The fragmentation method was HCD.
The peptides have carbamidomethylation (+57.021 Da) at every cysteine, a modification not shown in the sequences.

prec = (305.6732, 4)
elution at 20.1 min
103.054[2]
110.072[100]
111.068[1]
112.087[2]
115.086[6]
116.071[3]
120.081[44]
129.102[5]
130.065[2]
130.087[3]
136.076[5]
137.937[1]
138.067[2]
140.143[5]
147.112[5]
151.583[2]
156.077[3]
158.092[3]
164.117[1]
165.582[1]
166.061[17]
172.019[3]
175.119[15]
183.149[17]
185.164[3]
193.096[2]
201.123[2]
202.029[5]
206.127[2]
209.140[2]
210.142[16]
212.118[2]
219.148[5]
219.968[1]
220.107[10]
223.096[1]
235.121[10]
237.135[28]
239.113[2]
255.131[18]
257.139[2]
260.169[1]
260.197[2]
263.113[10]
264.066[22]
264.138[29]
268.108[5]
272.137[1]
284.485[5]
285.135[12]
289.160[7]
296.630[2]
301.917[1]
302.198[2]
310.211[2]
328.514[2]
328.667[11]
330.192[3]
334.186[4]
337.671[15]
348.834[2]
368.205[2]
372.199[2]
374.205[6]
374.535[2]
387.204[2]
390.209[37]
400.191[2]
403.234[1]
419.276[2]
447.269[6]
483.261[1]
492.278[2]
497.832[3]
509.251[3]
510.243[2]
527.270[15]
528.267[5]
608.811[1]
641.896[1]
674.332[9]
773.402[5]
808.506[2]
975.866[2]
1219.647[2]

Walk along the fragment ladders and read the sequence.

The neutral mass of the precursor (m/z 305.6732, 4+) is 1218.664 Da.

Starting from water plus a proton (19.018), the y series reads from the C-terminus:
y1 175.119: +156.101 = R
y2 289.160: +114.041 = N
y3 390.209: +101.049 = T
y4 527.270: +137.061 = H
y5 674.332: +147.062 = F
y6 773.402: +99.070 = V
Going from the last y ion to the whole peptide (MH+): 446.27 = an open gap

The b series is read from the N-terminus and starts from a proton (1.007):
b2 237.135: +236.128 = a mass that would fit H + V
b3 334.186: +97.051 = P
b4 447.269: +113.083 = L/I

So far the sequence reads {236.128}PLVFHTNR, with masses in place of the unread parts. Mass does not tell L from I, so L stands for either.

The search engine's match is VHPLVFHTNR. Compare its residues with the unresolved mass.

VH weighs 236.127, for the gap of 236.128.
Its calculated mass is 1218.662 Da, and the precursor gives 1218.664.

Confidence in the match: 99%
Fragment assignments: y1 (175.119), y2 (289.160), y3 (390.209), y4 (527.270), y4++ (264.138), y5 (674.332), y5++ (337.671), y6 (773.402), y6++ (387.204), y8++ (492.278), y8+++ (328.514), y9+++ (374.205), b2 (237.135), b3 (334.186), b4 (447.269), y1-NH3 (158.092), y2-NH3 (272.137), y3-H2O (372.199), y4-H2O (509.251), y4-NH3 (510.243), y4-H2O++ (255.131), y5-H2O++ (328.667), y8-H2O++ (483.261), a2 (209.140), a4 (419.276), int HP (235.121), int HT (239.113), int FH-CO (257.139), int FH (285.135), int PLV (310.211), imm H (110.072), imm R-NH3 (112.087), imm F (120.081)